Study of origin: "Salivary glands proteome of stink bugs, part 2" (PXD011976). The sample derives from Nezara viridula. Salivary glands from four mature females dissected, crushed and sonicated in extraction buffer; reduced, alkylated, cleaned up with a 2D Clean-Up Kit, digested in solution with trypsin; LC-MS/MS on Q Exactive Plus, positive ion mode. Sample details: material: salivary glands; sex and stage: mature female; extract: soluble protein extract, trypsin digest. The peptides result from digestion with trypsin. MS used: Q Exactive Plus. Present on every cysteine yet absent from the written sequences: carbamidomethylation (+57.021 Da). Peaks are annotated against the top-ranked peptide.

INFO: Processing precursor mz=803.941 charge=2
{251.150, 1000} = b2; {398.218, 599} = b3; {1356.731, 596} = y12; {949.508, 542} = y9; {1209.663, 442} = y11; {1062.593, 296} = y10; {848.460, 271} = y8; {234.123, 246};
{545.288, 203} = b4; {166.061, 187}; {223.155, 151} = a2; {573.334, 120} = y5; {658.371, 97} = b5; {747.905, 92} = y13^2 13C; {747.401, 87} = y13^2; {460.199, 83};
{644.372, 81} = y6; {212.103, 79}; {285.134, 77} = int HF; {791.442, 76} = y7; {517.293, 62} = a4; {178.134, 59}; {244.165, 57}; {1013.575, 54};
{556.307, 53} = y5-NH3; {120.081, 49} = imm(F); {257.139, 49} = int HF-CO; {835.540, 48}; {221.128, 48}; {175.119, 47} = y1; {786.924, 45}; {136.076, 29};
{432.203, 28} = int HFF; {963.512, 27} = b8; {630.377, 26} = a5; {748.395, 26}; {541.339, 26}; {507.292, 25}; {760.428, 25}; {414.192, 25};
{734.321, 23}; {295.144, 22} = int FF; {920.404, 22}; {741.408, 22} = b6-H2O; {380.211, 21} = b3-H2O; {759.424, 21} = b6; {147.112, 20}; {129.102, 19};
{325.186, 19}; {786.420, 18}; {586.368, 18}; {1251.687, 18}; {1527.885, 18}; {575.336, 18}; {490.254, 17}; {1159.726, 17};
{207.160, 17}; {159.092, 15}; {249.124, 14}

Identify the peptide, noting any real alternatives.
LHFFITGFAPLTSR (prob. 99%)

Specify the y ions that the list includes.
y1, y5, y6, y7, y8, y9, y10, y11, y12 and y13.

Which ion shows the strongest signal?
You are looking at b2 at m/z 251.150, which corresponds to the first 2 residues (LH), charge 1+.

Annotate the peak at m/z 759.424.
m/z 759.424 is labelled b6, which refers to the first 6 residues (LHFFIT), charge 1+.

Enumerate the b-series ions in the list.
b2, b3, b4, b5, b6 and b8.